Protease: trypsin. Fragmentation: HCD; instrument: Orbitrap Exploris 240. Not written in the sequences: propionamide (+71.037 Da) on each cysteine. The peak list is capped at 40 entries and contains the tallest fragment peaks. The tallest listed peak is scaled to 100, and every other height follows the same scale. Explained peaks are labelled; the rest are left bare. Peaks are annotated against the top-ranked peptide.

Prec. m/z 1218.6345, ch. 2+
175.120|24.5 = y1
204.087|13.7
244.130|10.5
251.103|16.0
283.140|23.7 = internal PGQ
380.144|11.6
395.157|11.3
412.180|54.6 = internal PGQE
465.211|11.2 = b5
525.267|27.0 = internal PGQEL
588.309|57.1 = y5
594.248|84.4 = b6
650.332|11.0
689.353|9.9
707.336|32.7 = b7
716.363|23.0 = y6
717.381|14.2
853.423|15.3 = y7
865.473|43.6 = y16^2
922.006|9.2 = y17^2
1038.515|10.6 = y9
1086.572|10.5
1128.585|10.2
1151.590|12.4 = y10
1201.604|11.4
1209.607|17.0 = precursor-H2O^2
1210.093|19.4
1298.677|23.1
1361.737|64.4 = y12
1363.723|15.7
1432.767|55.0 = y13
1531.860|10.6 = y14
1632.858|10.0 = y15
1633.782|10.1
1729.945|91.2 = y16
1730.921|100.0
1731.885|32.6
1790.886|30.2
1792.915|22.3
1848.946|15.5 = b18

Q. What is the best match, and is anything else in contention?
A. (-17.03)-QAPGQELPTVAPILNAHQPSTQR
P(correct): 0.99

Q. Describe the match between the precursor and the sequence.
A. Calculation gives m/z 1218.6351, hence an error of -0.5 ppm.

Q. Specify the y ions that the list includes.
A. y1, y5, y6, y7, y9, y10, y12, y13, y14, y15, y16 and y17.